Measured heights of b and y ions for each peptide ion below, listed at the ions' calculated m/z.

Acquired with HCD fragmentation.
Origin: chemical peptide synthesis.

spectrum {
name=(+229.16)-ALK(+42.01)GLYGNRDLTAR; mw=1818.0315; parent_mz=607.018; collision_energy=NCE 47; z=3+
175.119|999 y1
246.156|140 y2
292.702|50 b3++
301.207|709 b1
321.213|50 b4++
347.204|140 y3
366.212|30 y6++
414.291|370 b2
460.288|599 y4
575.315|200 y5
584.397|410 b3
618.328|40 y11++
641.418|939 b4
680.383|140 b10++
754.502|190 b5
917.566|30 b6
}

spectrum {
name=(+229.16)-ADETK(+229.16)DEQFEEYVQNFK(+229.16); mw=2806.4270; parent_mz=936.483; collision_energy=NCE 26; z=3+
301.207|90 b1
376.276|340 y1
383.226|20 y4++
416.234|240 b2
502.295|40 b5++
523.344|240 y2
545.277|70 b3
559.808|679 b6++
624.330|290 b7++
637.387|450 y3
688.359|280 b8++
761.893|290 b9++
765.446|599 y4
826.414|480 b10++
864.514|370 y5
890.936|809 b11++
972.467|999 b12++
1022.002|819 b13++
1027.577|300 y6
1081.562|30 y13++
1086.031|410 b14++
1118.609|40 b6
1132.086|100 y14++
1143.052|210 b15++
1156.620|160 y7
1196.607|280 y15++
1216.587|180 b16++
1247.652|40 b7
1254.121|80 y16++
1285.663|100 y8
1432.731|70 y9
1560.790|50 y10
}

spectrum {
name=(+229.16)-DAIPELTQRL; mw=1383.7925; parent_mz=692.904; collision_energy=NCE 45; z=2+
132.102|20 y1
288.203|70 y2
345.197|999 b1
416.234|939 b2
517.309|130 y4
529.318|629 b3
626.371|20 b4
630.393|60 y5
755.414|170 b5
856.489|90 y7
868.498|20 b6
969.545|10 b7
1040.610|60 y9
}

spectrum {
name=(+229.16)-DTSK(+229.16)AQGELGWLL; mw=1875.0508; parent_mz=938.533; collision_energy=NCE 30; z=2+
245.186|30 y2
345.197|90 b1
446.245|20 b2
545.319|80 b6++
573.830|40 b7++
601.371|10 y5
638.351|320 b8++
694.893|360 b9++
723.404|749 b10++
816.443|999 b11++
872.985|829 b12++
890.535|30 b4
915.493|10 y8
961.572|30 b5
1089.630|40 b6
1146.652|10 b7
1275.694|40 b8
1388.779|20 b9
1445.800|30 b10
1531.868|20 y12
}

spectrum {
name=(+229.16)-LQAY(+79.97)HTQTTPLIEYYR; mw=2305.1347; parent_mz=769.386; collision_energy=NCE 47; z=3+
175.119|410 y1
338.182|110 y2
343.254|490 b1
461.723|150 b5++
471.313|999 b2
501.246|230 y3
512.247|130 b6++
542.350|989 b3
576.276|20 b7++
630.288|80 y4
743.372|80 y5
785.380|430 b4
856.456|60 y6
922.439|20 b5
953.509|160 y7
1054.557|30 y8
1155.604|30 y9
1384.711|20 y11
}

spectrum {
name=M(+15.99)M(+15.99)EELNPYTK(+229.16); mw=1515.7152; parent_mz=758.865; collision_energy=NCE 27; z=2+
295.078|170 b2
376.276|130 y1
424.121|100 b3
477.323|130 y2
553.163|230 b4
640.387|60 y3
666.247|130 b5
737.440|999 y4
780.290|140 b6
851.482|320 y5
964.567|120 y6
1093.609|50 y7
1222.652|50 y8
}

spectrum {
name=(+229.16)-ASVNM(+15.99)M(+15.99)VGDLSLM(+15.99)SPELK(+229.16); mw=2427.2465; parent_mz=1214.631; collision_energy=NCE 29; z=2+
301.207|170 b1
376.276|699 y1
388.239|190 b2
487.308|290 b3
489.360|390 y2
601.351|280 b4
618.402|30 y3
715.455|999 y4
748.386|150 b5
767.423|60 y12++
802.487|529 y5
895.422|130 b6
949.523|220 y6
994.490|210 b7
1051.511|40 b8
1062.607|140 y7
1064.531|40 y17++
1149.639|330 y8
1166.538|350 b9
1262.723|410 y9
1279.622|140 b10
1366.654|100 b11
1377.750|80 y10
1434.771|320 y11
1479.739|100 b12
1533.840|110 y12
1626.774|50 b13
1680.875|40 y13
1713.806|60 b14
1941.953|40 y15
}

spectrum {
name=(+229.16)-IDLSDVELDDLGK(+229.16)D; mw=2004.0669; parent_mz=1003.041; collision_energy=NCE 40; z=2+
343.254|70 b1
458.281|939 b2
491.303|170 y2
548.324|420 y3
571.365|400 b3
658.397|170 b4
661.408|519 y4
773.424|999 b5
776.435|280 y5
872.493|160 b6
891.462|90 y6
1001.535|220 b7
1004.546|110 y7
1114.619|40 b8
1133.589|50 y8
1229.646|60 b9
1232.657|80 y9
1344.673|90 b10
}

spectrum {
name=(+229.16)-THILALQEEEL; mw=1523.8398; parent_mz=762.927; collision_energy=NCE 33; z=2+
132.102|70 y1
261.145|50 y2
331.218|30 b1
383.245|999 b5++
390.187|20 y3
439.787|270 b6++
468.277|230 b2
503.816|460 b7++
519.230|20 y4
568.337|609 b8++
581.361|380 b3
632.859|400 b9++
647.288|30 y5
694.445|470 b4
697.380|160 b10++
765.482|649 b5
878.566|490 b6
1006.625|190 b7
1135.667|90 b8
1264.710|60 b9
}

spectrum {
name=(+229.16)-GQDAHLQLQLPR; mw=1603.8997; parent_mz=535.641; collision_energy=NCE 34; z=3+
175.119|294 y1
272.172|141 y2
369.690|999 b5++
385.256|94 y3
415.250|35 b2
426.232|188 b6++
490.262|353 b7++
502.804|129 y8++
513.314|247 y4
530.277|917 b3
538.322|259 y9++
546.804|94 b8++
601.314|858 b4
610.833|129 b9++
626.398|423 y5
667.375|24 b10++
738.373|176 b5
754.457|717 y6
851.457|35 b6
867.541|529 y7
1004.600|24 y8
}

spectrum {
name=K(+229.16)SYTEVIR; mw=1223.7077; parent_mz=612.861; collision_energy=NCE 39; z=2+
175.119|999 y1
288.203|70 y2
355.208|80 b4++
387.271|300 y3
419.729|80 b5++
445.297|130 b2
608.361|180 b3
617.362|40 y5
709.408|160 b4
780.425|50 y6
838.451|579 b5
867.457|40 y7
937.519|310 b6
1050.603|150 b7
}

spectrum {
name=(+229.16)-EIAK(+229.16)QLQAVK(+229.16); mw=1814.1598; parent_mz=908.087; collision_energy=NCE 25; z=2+
359.213|180 b1
376.276|999 y1
472.297|170 b2
475.344|340 y2
543.334|160 b3
546.381|300 y3
635.400|70 b7++
636.924|130 y7++
670.919|110 b8++
672.442|140 y8++
674.440|250 y4
720.453|529 b9++
728.984|629 y9++
787.524|120 y5
900.592|360 b4
915.582|170 y6
1028.651|230 b5
1141.734|240 b6
1269.793|290 b7
1272.840|110 y7
1340.830|220 b8
1343.877|170 y8
1439.899|629 b9
1456.962|100 y9
}

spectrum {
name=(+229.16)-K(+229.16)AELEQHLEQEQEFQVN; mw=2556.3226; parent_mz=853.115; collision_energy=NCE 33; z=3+
133.061|230 y1
232.129|190 y2
329.736|10 b2++
360.188|50 y3
394.258|80 b3++
450.800|40 b4++
515.321|180 b5++
579.350|509 b6++
587.428|80 b1
647.880|999 b7++
658.465|30 b2
704.422|619 b8++
768.943|609 b9++
787.508|80 b3
832.972|310 b10++
897.494|350 b11++
900.592|40 b4
961.523|160 b12++
1026.044|280 b13++
1029.635|100 b5
1099.578|90 b14++
1157.693|170 b6
1163.608|40 b15++
1294.752|40 b7
1407.836|20 b8
1536.879|20 b9
}

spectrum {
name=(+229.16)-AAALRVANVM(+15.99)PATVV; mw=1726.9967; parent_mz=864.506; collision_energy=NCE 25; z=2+
217.155|20 y2
301.207|50 b1
318.202|20 y3
372.244|40 b2
443.282|20 b3
486.292|330 y5
498.811|10 b8++
548.345|40 b9++
556.366|20 b4
621.863|220 b10++
633.328|90 y6
670.390|40 b11++
705.908|420 b12++
712.467|20 b5
756.432|839 b13++
805.966|999 b14++
811.535|30 b6
846.439|10 y8
882.572|60 b7
996.615|20 b8
1095.684|110 b9
1242.719|230 b10
1356.767|20 y13
1410.809|30 b12
1427.804|10 y14
}